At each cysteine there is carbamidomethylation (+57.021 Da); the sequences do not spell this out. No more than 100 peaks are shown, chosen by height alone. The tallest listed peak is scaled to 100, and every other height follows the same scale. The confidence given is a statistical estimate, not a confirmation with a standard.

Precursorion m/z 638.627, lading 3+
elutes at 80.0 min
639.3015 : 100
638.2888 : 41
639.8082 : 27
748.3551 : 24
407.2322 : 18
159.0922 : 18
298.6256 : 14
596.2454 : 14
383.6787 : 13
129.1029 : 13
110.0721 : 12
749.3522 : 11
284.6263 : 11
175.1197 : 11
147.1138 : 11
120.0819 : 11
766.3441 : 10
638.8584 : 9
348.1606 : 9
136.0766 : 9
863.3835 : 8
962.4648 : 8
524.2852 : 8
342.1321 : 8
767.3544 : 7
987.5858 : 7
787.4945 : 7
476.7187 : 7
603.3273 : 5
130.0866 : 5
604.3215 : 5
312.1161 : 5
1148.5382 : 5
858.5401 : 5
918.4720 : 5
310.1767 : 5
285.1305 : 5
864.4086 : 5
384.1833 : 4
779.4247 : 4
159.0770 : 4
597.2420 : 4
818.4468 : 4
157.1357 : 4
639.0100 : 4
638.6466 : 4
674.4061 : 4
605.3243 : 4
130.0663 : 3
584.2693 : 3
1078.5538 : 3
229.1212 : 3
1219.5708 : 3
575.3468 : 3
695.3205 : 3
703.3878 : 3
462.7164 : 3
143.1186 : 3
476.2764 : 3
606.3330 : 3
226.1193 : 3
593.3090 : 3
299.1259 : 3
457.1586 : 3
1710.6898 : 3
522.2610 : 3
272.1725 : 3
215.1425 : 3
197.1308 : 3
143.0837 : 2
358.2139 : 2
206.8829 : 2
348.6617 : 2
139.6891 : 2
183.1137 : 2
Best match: (+43.01)-HMFHVAWVDPEDPYK, probability 80%
Peaks accounted for: 147.1138 is y1, 310.1767 is y2, 407.2322 is y3, 522.2610 is y4, 748.3551 is y6, 863.3835 is y7, 1148.5382 is y9, 1219.5708 is y10, 312.1161 is b2, 596.2454 is b4, 298.6256 is b4++, 695.3205 is b5, 348.1606 is b5++, 766.3441 is b6, 383.6787 is b6++, 476.7187 is b7++, 129.1029 is y1-H2O, 130.0866 is y1-NH3, 342.1321 is int DPE, 457.1586 is int DPED, 110.0721 is imm(H), 120.0819 is imm(F), 136.0766 is imm(Y), 159.0922 is imm(W), 299.1259 is b4++ isotope, 348.6617 is b5++ isotope, 384.1833 is b6++ isotope, 749.3522 is y6 isotope, 767.3544 is b6 isotope

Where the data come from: The sample was obtained from Homo sapiens. The sample: material: RNA pull-down eluate; treatment: bait: biotinylated sense HILPS RNA. enzyme=trypsin. The instrument in this experiment was Q Exactive; ions were fragmented by HCD.